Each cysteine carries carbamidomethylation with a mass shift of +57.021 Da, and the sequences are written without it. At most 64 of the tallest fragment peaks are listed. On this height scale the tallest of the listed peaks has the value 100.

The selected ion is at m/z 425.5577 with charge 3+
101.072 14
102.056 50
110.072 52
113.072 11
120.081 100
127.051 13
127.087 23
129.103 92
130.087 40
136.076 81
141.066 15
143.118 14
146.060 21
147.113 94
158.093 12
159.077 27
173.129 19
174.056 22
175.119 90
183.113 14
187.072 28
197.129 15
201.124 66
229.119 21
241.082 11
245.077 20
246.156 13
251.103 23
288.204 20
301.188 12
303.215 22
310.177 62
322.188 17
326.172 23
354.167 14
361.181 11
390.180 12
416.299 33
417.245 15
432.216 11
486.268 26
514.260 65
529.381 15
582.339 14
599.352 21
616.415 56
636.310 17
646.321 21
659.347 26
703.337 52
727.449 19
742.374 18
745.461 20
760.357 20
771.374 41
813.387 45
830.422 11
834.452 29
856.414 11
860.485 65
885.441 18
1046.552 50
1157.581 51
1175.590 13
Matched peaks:
ion	m/z
y1	175.119
y2	303.215
y3	416.299
y4	529.381
y5	616.415
y6	745.461
y7	860.485
y9	1046.552
y10	1175.590
b2	229.119
y1-NH3	158.093
y6-H2O	727.449
y8-H2O++	486.268
y10-H2O	1157.581
a2	201.124
immonium E	102.056
Matches:
1. VEGEDESIIKR (confidence 0.99)
Mods: none | Calculated mass: 1273.6514 Da | Precursor error: -0.1 ppm | Backbone bonds with an ion: 9 of 10 | Taxon: Enterobacter cloacae | Observed mass: 1273.651 Da | Residues whose order the peaks leave open: G3-E4

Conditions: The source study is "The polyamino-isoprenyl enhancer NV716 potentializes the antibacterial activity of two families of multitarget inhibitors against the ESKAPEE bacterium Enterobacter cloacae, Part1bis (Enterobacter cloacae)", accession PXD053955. Material from Enterobacter cloacae was analysed. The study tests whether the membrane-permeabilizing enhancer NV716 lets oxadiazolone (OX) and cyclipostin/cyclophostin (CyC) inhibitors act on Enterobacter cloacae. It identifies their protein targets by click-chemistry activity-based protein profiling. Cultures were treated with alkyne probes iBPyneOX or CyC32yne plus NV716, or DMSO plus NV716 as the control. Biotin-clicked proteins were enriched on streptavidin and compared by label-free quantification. Recorded for this sample: strain: ATCC 23355; material: cell lysate; extract: streptavidin enrichment of click-labelled proteins. The peptides result from digestion with trypsin. Tandem mass spectra were obtained on Q Exactive Plus. Fragments with a clear isotope pattern were recalculated as singly charged ions.